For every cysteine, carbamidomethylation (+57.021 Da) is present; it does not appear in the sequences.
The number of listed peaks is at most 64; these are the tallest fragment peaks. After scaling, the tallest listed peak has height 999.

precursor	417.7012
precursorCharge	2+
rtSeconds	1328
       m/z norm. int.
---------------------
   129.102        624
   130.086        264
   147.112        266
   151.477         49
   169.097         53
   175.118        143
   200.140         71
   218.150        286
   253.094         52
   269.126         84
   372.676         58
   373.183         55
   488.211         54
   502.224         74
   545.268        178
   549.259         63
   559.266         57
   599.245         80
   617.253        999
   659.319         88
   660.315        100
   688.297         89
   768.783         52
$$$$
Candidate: ERSEDAK (high)
Molecular formula: C32H55N11O15
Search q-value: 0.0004
Protein: 6-phosphofructo-2-kinase/fructose-2,6-bisphosphatase 3 (PFKFB3, Q16875)
Position in protein: 444-450
Organism: Homo sapiens
Measured neutral mass: 833.388 Da
Stretches of unproven order: E1-R2
Explained peaks: b5+ (617.253), y1-H2O+ (129.102), y2+ (218.150), y1+ (147.112), y1-NH3+ (130.086), b6+ (688.297), b2-NH3+ (269.126), b5-H2O+ (599.245), b4+ (502.224), y2-H2O+ (200.140), y5+ (549.259), b3+ (373.183), internal-RSED (488.211)

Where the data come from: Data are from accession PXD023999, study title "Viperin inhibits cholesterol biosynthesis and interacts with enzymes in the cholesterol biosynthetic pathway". The sample was obtained from Homo sapiens. The study asks how the antiviral protein viperin affects cholesterol biosynthesis and which proteins it binds. FLAG-tagged viperin or empty vector was expressed in HEK293T cells, and anti-FLAG immunoprecipitates were analysed by label-free proteomics in triplicate to define the viperin interactome. The sample: strain: HEK293T; material: cells; genotype: 3x-FLAG empty vector; treatment: anti-FLAG pull-down; extract: anti-FLAG immunoprecipitation. The digest was prepared with trypsin. Acquisition details: instrument Orbitrap Fusion, fragmentation HCD.